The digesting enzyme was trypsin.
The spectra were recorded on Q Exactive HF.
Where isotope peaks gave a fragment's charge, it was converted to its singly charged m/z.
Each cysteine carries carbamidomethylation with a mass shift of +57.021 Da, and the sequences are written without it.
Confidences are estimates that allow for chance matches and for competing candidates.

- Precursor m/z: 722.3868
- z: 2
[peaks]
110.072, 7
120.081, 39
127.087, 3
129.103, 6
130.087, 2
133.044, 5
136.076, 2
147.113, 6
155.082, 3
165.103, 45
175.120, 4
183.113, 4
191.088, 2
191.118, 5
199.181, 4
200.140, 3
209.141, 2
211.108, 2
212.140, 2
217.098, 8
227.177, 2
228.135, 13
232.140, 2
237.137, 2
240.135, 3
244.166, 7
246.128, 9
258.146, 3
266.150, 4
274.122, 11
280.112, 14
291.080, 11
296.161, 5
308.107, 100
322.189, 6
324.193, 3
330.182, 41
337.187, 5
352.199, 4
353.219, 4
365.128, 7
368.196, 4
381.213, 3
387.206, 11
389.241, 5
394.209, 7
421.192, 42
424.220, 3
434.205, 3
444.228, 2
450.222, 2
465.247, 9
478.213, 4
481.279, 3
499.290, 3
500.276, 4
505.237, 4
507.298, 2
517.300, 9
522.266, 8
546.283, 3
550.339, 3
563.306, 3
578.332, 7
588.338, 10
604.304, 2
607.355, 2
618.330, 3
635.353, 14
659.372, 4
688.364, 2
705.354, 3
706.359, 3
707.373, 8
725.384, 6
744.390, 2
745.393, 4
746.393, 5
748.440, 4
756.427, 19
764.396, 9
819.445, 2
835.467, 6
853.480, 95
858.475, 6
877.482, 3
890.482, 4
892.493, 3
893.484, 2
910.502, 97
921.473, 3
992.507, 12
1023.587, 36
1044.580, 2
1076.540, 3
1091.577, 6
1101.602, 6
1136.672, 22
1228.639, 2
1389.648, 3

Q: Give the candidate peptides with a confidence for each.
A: FCLLGPPAAQLEK
Posterior probability: 0.99
Other candidates: none

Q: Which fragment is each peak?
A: 147.11 is y1, 389.24 is y3, 517.30 is y4, 588.34 is y5, 659.37 is y6, 756.43 is y7, 853.48 is y8, 910.50 is y9, 1023.59 is y10, 1136.67 is y11, 308.11 is b2, 421.19 is b3, 129.10 is y1-H2O, 130.09 is y1-NH3, 258.15 is y2-H2O, 499.29 is y4-H2O, 500.28 is y4-NH3, 835.47 is y8-H2O, 892.49 is y9-H2O, 893.48 is y9-NH3, 280.11 is a2, 127.09 is int GP-CO, 155.08 is int GP, 199.18 is int LL-CO, 227.18 is int LL, 240.14 is int PAA, 246.13 is int CL-CO, 266.15 is int PPA, 274.12 is int CL, 337.19 is int PPAA, 368.20 is int PAAQ, 387.21 is int CLL, 444.23 is int CLLG, 465.25 is int PPAAQ, 481.28 is int PAAQL, 578.33 is int PPAAQL, 120.08 is immonium F, 133.04 is immonium C(cam)

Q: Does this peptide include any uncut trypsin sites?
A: Missed cleavages: none.